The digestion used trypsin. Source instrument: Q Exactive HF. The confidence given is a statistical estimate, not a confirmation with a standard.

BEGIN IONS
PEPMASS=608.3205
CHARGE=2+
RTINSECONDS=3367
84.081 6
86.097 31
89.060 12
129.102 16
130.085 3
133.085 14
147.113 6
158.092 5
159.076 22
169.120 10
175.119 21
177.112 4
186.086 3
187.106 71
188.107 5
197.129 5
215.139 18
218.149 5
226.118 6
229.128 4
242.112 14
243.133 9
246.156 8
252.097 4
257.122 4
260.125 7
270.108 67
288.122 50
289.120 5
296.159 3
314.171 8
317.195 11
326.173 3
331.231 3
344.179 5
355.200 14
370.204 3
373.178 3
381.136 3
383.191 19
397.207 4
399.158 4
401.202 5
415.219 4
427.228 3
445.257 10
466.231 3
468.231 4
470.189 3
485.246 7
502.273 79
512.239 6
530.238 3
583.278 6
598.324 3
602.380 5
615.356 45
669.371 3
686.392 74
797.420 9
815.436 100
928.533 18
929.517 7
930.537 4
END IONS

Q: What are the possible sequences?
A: DATIEALGQAAR [0.99]

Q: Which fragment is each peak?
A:
y8: 815.44
y5: 502.27
y7: 686.39
b3-H2O: 270.11
b3: 288.12
y6: 615.36
imm L/I: 86.10
a2: 159.08
y1: 175.12
b4-H2O: 383.19
int. TI: 215.14
y9: 928.53
y3: 317.20
y4: 445.26
y8-H2O: 797.42
int. IE: 243.13
y2: 246.16
int. IEA: 314.17
a3: 260.13
y5-NH3: 485.25
b6-H2O: 583.28
b5-H2O: 512.24
b4: 401.20
int. TI-H2O: 197.13
int. TIE: 344.18
y1-NH3: 158.09
y2-NH3: 229.13
int. GQA: 257.12
int. ATIE: 415.22
y7-NH3: 669.37
int. IEA-H2O: 296.16
int. GQ: 186.09
y6-NH3: 598.32
b5: 530.24
int. TIE-H2O: 326.17

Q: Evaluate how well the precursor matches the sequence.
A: The theoretical m/z is 608.3200, which gives an error of +0.8 ppm.